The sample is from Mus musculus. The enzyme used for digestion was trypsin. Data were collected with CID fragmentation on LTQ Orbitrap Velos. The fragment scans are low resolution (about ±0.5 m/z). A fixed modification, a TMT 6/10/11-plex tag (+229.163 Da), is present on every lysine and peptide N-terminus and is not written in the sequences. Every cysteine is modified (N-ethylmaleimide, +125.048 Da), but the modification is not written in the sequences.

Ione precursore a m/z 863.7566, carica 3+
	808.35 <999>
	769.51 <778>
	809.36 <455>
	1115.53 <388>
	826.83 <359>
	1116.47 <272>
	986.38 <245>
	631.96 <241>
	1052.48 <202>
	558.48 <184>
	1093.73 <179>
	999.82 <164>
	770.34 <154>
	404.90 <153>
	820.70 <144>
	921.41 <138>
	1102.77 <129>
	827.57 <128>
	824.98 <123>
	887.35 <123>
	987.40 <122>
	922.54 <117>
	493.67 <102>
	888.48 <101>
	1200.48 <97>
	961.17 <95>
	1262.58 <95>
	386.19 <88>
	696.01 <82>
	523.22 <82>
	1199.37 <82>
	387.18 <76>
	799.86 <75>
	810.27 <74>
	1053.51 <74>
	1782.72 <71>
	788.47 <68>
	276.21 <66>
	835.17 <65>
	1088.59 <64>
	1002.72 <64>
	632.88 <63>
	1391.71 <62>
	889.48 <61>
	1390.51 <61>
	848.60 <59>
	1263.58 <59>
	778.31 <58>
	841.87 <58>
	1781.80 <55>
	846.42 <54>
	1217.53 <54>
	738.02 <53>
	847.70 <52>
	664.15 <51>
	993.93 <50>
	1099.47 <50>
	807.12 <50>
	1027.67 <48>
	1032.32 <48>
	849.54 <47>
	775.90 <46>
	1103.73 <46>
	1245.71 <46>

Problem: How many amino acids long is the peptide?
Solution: 19 residues.

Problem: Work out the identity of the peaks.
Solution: 386.19 y3, 404.90 y7^2+, 493.67 b6^2+, 523.22 y4, 558.48 b7^2+, 631.96 b8^2+, 664.15 y11^2+, 696.01 b9^2+, 738.02 y12^2+, 769.51 b10^2+, 788.47 b4, 808.35 y7, 809.36 y7 isotope, 887.35 b5, 921.41 y8, 986.38 b6, 987.40 b6 isotope, 1052.48 y9, 1053.51 y9 isotope, 1093.73 b16-H2O^2+, 1102.77 b16^2+, 1115.53 b7, 1116.47 b7 isotope, 1262.58 b8, 1263.58 b8 isotope, 1390.51 b9, 1781.80 b12, 1782.72 b12 isotope

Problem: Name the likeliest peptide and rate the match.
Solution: DNTCVVEFQFMLPTSHPNR
Estimated confidence: 99%

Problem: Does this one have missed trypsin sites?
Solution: Missed sites: 0.

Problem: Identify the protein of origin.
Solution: Acetyl-CoA carboxylase 1 (Acaca, Q5SWU9), residues 1172 to 1190.

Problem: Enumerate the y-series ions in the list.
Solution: y3, y4, y7, y8, y9, y11 and y12.

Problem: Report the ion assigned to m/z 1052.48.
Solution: You are looking at y9 at m/z 1052.48, which corresponds to the last 9 residues (MLPTSHPNR), charge 1+.